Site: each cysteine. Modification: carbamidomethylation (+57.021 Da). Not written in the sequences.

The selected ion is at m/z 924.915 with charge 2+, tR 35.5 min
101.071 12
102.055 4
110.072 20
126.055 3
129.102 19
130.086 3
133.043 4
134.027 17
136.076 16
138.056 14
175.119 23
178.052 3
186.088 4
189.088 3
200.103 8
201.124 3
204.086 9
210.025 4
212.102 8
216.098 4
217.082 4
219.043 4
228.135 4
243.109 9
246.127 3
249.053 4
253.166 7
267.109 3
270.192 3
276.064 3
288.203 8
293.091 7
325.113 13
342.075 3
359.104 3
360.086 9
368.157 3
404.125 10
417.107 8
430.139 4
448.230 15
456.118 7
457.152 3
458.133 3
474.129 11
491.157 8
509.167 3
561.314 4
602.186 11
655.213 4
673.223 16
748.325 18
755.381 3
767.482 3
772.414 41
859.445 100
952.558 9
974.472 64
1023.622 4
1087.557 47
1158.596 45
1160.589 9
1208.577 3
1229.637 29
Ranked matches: {"ESCGGQ[+0.9840]AAIDSPNLCLR": "99%"}
Formula: C73H121N23O29S2; Monoisotopic mass: 1847.8142 Da; Intensity explained: 61%; Protein match: Transmembrane protein 190 (TMEM190, Q8WZ59); Position in protein: 41-57; Taxon: Homo sapiens; Observed mass: 1847.815 Da
Peak annotations:
* 175.119 = y_1
* 288.203 = y_2
* 448.230 = y_3
* 561.314 = y_4
* 772.414 = y_6
* 859.445 = y_7
* 974.472 = y_8
* 1087.557 = y_9
* 1158.596 = y_10
* 1229.637 = y_11
* 217.082 = b_2
* 491.157 = b_5
* 270.192 = y_2-H2O
* 755.381 = y_6-NH3
* 359.104 = b_3-H2O
* 602.186 = b_6-H2O
* 673.223 = b_7-H2O
* 102.055 = a_1
* 189.088 = a_2
* 212.102 = internal PN
* 228.135 = internal NL
* 404.125 = internal CGGQ[+0.9840]
* 133.043 = imm C(cam)

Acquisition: Sampled organism(s): Homo sapiens. Conditions of this sample: material: ejaculated spermatozoa. Proteolytic enzyme: trypsin. For these spectra the fragmentation method was HCD.